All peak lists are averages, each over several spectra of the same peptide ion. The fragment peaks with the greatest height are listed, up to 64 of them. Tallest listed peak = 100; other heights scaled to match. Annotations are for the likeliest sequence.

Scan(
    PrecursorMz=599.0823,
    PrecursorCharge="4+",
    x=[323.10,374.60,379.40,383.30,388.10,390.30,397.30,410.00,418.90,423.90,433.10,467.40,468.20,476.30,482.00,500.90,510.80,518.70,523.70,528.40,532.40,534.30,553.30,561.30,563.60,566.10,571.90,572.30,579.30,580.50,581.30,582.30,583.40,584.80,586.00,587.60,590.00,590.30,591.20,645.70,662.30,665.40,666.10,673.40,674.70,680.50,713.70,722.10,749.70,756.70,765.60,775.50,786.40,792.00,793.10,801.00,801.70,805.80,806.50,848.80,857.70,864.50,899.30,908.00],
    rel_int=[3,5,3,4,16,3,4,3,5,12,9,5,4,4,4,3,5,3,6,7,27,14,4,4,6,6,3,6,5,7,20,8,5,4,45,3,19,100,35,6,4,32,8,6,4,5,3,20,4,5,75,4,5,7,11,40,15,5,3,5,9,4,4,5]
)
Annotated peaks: 423.90 is b8-H2O 2+, 433.10 is b8 2+, 534.30 is y4-NH3 or y14 3+, 579.30 is b5, 581.30 is b11-NH3 2+ or b11-H2O 2+, 590.30 is b11 2+, 665.40 is y11 2+, 680.50 is b6, 722.10 is y12 2+, 765.60 is y13 2+, 801.00 is y14 2+, 857.70 is y15 2+, 864.50 is b8
What it could be:
1. QLHSLTLASINTDFTLSLYKK, probability 90%
Formula: C109H177N27O33 | Intensity explained: 48% | Taxon: Rattus norvegicus

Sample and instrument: The sample material stems from Rattus norvegicus. Precursors were fragmented using CID. Low-resolution MS/MS; allow 0.5 m/z on fragment masses.